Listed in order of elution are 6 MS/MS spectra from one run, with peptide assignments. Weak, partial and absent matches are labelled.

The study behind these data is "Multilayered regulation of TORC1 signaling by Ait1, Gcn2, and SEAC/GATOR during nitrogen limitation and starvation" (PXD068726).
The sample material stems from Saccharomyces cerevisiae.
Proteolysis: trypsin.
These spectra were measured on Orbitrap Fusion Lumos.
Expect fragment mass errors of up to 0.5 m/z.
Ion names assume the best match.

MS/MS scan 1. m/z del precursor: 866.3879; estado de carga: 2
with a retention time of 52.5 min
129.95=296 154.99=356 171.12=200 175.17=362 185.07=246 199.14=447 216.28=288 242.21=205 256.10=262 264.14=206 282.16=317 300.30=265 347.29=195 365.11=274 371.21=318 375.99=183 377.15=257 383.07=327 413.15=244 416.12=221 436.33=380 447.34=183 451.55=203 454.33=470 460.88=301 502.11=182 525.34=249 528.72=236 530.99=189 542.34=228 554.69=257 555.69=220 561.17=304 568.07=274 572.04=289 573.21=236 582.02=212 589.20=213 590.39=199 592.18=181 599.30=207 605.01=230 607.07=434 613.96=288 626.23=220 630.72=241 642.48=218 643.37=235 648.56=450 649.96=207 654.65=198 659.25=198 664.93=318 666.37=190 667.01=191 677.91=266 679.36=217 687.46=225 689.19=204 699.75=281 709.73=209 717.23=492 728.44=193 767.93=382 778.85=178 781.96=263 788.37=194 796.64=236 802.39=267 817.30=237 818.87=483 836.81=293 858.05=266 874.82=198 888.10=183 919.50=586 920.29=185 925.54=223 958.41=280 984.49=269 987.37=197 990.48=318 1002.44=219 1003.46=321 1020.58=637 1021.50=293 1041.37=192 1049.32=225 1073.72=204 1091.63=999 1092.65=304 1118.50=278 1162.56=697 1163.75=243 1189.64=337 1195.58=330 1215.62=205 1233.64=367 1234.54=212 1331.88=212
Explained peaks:
| m/z | ion |
|---|---|
| 175.17 | y1 +R |
| 447.34 | y4 +ANS |
| 561.17 | y5 +N |
| 648.56 | y6 +S |
| 1118.50 | y10 |
| 1189.64 | y11 +A |
| 666.37 | y13^2+ +AA |
| 199.14 | b2 +TP |
| 300.30 | b3 +T |
| 919.50 | y9-98 |
| 1020.58 | y10-98 |
| 1091.63 | y11-98 |
| 1162.56 | y12-98 |
| 1233.64 | y13-98 |
| 282.16 | b3-18 |
| 454.33 | b5-18 |
| 525.34 | b6-18 |
| 171.12 | a2 |
| 717.23 | y7-98 or y14^2+ |
| 1021.50 | y10-98 iso1 |
| 1092.65 | y11-98 iso1 |
| 1163.75 | y12-98 iso1 |
| 1234.54 | y13-98 iso1 |
Putative IDs:
- TPTTAAATTTS[Phospho]SNANSR: toss-up, 40%
- TPTTAAATTT[Phospho]SSNANSR: long shot, 25%
- TPTTAAATTTSS[Phospho]NANSR: long shot, 20%
- TPTTAAATT[Phospho]TSSNANSR: long shot, 15%
The peaks do not settle the modification site.
Source protein: General negative regulator of transcription subunit 3 (NOT3, P06102); Species: Saccharomyces cerevisiae

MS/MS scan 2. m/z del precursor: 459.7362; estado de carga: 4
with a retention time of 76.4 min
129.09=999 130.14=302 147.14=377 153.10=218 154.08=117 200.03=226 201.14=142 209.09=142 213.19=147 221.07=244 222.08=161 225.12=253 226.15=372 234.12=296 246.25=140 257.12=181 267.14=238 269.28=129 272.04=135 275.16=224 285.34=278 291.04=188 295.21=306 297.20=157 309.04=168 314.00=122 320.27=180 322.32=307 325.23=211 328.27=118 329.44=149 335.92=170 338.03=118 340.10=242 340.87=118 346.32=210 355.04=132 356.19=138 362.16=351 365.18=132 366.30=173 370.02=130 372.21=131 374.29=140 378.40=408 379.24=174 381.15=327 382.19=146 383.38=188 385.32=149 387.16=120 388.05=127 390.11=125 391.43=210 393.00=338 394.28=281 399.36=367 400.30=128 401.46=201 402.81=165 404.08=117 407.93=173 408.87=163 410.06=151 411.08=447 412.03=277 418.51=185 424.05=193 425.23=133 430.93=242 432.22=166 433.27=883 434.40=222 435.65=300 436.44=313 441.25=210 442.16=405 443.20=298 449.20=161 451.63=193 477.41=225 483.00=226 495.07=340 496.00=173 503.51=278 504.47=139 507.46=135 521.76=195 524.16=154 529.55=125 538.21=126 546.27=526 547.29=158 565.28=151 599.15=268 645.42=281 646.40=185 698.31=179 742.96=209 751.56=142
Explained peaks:
| m/z | ion |
|---|---|
| 147.14 | y1 +K |
| 275.16 | y2 +K |
| 346.32 | y3 +A |
| 433.27 | y4 +S |
| 546.27 | y5 +L |
| 645.42 | y6 +V |
| 599.15 | b5 |
| 698.31 | b6 +V |
| 129.09 | y1-18 |
| 328.27 | y3-18 |
| 381.15 | b3-18 |
| 234.12 | a2 |
| 434.40 | y4 iso1 |
Putative IDs:
- NFHAEVST[Phospho]PQVLSAKK: likely, 80%
- NFHAEVS[Phospho]TPQVLSAKK: long shot, 20%
The peaks do not settle the modification site.
Source protein: Homocitrate synthase, cytosolic isozyme (LYS20, P48570); Species: Saccharomyces cerevisiae

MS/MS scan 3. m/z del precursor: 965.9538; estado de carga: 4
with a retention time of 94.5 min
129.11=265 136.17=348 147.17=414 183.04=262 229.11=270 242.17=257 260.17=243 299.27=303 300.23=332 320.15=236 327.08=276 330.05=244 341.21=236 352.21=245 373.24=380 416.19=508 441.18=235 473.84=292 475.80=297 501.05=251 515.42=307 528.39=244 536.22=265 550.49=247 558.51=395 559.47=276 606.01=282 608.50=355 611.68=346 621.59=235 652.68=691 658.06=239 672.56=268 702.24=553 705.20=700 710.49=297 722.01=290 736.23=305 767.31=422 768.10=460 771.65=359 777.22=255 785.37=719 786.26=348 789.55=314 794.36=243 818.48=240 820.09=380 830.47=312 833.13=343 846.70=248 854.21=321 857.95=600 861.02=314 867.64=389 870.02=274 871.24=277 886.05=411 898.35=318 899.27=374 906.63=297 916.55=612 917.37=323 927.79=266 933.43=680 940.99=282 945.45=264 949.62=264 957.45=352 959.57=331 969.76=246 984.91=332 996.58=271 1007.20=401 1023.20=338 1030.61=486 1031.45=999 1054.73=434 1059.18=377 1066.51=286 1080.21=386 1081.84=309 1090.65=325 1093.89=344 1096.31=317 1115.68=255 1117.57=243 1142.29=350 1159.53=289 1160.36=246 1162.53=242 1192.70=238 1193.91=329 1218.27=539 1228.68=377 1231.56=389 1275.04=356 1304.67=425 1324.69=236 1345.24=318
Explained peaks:
| m/z | ion |
|---|---|
| 147.17 | y1 +K |
| 260.17 | y2 +L |
| 373.24 | y3 +L |
| 536.22 | y4 +Y |
| 906.63 | y7 +NQQ |
| 1090.65 | y9 +PS |
| 672.56 | y18^3+ |
| 1080.21 | y20^2+ +GS |
| 320.15 | b2 +RY |
| 702.24 | b5 +S[Phospho]NT |
| 916.55 | b7 +TI |
| 1030.61 | b8 +N |
| 608.50 | b10^2+ +NA |
| 242.17 | y2-18 |
| 818.48 | b7-98 |
| 1117.57 | b10-98 |
| 1231.56 | b11-98 |
| 129.11 | a1 or y1-18 |
| 1066.51 | y21-98^2+ or b31^3+ |
| 1115.68 | y21^2+ or b23-18^2+ |
| 1159.53 | y10-98 or y22^2+ |
| 136.17 | imm(Y) |
| 917.37 | b7 iso1 |
Putative IDs:
- RYS[Phospho]NTTINNANGGTSAGSTTGAALSRS[Phospho]PSNQQYLLK: toss-up, 50%
- RYSNT[Phospho]TINNANGGTSAGSTTGAALSRS[Phospho]PSNQQYLLK: long shot, 15%
- RYS[Phospho]NTTINNANGGTSAGSTTGAALS[Phospho]RSPSNQQYLLK: long shot, 10%
The peaks do not settle the modification site.

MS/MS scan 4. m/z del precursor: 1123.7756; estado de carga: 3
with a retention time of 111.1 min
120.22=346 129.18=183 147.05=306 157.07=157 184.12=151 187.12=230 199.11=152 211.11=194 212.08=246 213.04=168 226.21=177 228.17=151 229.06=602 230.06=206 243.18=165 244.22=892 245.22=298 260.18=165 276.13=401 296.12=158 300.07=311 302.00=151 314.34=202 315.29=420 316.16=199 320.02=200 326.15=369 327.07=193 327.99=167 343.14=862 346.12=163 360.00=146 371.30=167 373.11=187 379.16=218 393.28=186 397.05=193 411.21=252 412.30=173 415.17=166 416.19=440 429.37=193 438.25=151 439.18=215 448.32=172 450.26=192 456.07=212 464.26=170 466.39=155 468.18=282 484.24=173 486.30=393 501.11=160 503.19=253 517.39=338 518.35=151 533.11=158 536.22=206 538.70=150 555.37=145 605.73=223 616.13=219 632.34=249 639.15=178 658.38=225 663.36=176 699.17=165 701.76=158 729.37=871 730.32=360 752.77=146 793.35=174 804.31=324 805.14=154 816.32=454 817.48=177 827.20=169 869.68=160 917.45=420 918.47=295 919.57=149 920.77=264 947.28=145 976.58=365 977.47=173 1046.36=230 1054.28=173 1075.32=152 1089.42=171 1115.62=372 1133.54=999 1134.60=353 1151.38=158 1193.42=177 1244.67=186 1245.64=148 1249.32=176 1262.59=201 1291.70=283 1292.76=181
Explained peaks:
| m/z | ion |
|---|---|
| 147.05 | y1 +K |
| 244.22 | y2 +P |
| 315.29 | y3 +A |
| 416.19 | y4 +T |
| 517.39 | y5 +T |
| 632.34 | y6 +D |
| 729.37 | y7 +P |
| 816.32 | y8 +S |
| 917.45 | y9 +T |
| 1046.36 | y10 +E |
| 1133.54 | y11 +S |
| 229.06 | b2 +NN |
| 343.14 | b3 +N |
| 456.07 | b4 +I |
| 211.11 | b2-18 |
| 212.08 | b2-17 |
| 326.15 | b3-17 |
| 438.25 | b4-18 |
| 439.18 | b4-17 |
| 1151.38 | b10-17 |
| 120.22 | imm(F) |
| 518.35 | y5 iso1 |
| 730.32 | y7 iso1 |
| 817.48 | y8 iso1 |
| 918.47 | y9 iso1 |
| 1134.60 | y11 iso1 |
Putative IDs:
- NNNINS[Phospho]NSDDDDDEFGDFQSETSPDTTAPK: toss-up, 50%
- NNNINSNS[Phospho]DDDDDEFGDFQSETSPDTTAPK: toss-up, 45%
- NNNINSNSDDDDDEFGDFQS[Phospho]ETSPDTTAPK: long shot, 5%
The peaks do not settle the modification site.
Source protein: Epsin-5 (ENT5, Q03769); Species: Saccharomyces cerevisiae

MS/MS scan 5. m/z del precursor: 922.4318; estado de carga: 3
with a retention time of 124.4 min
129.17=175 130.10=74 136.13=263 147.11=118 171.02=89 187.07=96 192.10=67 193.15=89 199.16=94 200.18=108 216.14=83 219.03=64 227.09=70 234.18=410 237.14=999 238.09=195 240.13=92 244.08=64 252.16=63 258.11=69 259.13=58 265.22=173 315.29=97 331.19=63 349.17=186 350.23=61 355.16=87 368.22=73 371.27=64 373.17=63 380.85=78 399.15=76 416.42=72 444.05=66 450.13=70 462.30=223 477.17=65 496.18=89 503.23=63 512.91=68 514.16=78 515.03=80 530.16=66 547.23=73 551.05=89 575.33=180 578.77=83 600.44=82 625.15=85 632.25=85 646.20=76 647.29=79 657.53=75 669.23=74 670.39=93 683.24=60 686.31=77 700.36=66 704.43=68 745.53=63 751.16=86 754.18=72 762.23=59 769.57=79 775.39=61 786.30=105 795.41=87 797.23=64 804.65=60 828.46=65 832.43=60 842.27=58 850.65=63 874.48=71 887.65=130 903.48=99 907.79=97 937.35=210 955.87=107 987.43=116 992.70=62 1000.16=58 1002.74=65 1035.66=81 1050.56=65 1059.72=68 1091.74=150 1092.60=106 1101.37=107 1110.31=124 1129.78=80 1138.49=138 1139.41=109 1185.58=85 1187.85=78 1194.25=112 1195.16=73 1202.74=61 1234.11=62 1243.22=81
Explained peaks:
| m/z | ion |
|---|---|
| 147.11 | y1 +K |
| 234.18 | y2 +S |
| 349.17 | y3 +D |
| 462.30 | y4 +L |
| 575.33 | y5 +L |
| 704.43 | y6 +E |
| 832.43 | y7 +Q |
| 903.48 | y8 +A |
| 265.22 | b2 +TY |
| 450.13 | b4 +QG |
| 795.41 | b7 +TED |
| 129.17 | y1-18 |
| 216.14 | y2-18 |
| 331.19 | y3-18 |
| 751.16 | y14-98^2+ |
| 887.65 | y17-98^2+ |
| 237.14 | a2 |
| 136.13 | imm(Y) |
| 350.23 | y3 iso1 |
Putative IDs:
- TYQGTEDVSDARS[Phospho]AITSAQELLDSK: likely, 65%
- TYQGTEDVS[Phospho]DARSAITSAQELLDSK: long shot, 20%
- TYQGTEDVSDARSAITS[Phospho]AQELLDSK: long shot, 10%
- TYQGTEDVSDARSAIT[Phospho]SAQELLDSK: long shot, 5%
The peaks do not settle the modification site.
Source protein: Tubulin-specific chaperone A (RBL2, P48606); Species: Saccharomyces cerevisiae

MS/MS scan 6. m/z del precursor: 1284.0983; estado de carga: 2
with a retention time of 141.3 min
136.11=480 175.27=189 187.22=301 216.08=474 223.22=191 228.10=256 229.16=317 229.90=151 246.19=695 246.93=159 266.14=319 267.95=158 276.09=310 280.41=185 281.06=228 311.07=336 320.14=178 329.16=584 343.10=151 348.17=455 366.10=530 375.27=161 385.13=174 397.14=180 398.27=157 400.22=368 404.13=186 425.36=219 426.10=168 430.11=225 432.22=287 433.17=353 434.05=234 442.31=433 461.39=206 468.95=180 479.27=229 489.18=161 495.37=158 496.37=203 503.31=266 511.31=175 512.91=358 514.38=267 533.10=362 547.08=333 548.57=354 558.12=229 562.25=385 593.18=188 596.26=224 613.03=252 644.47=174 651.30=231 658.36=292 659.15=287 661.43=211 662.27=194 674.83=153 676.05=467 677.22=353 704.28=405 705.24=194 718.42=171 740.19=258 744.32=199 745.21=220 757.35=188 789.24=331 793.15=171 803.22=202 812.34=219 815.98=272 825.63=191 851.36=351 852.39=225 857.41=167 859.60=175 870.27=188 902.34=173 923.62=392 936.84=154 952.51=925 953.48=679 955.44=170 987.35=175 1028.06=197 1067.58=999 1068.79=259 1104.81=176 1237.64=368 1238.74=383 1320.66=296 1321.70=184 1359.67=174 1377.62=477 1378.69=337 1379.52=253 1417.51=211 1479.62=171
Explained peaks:
| m/z | ion |
|---|---|
| 175.27 | y1 +R |
| 246.19 | y2 +A |
| 375.27 | y3 +E |
| 432.22 | y4 +G |
| 533.10 | y5 +T |
| 704.28 | y7 +GN |
| 851.36 | y8 +F |
| 952.51 | y9 +T |
| 1067.58 | y10 +D |
| 1237.64 | y12 +GI |
| 366.10 | b3 +YSD |
| 479.27 | b4 +L |
| 593.18 | b5 +N |
| 228.10 | y2-18 |
| 1320.66 | y13-18 |
| 1479.62 | y15-17 |
| 348.17 | b3-18 |
| 757.35 | b6-17 |
| 789.24 | b7-98 |
| 870.27 | b7-17 |
| 902.34 | b8-98 |
| 223.22 | a2 |
| 705.24 | y7 iso1 |
| 852.39 | y8 iso1 |
| 953.48 | y9 iso1 |
| 1321.70 | y13-18 iso1 |
Putative IDs:
- YSDLNT[Phospho]LLATGTGIDTFGNTGEAR: very likely, 90%
- YSDLNTLLATGT[Phospho]GIDTFGNTGEAR: long shot, 5%
The peaks do not settle the modification site.
Precursor mass error: +9.0 ppm; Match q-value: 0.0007; Source protein: Epsin-2 (ENT2, Q05785); Species: Saccharomyces cerevisiae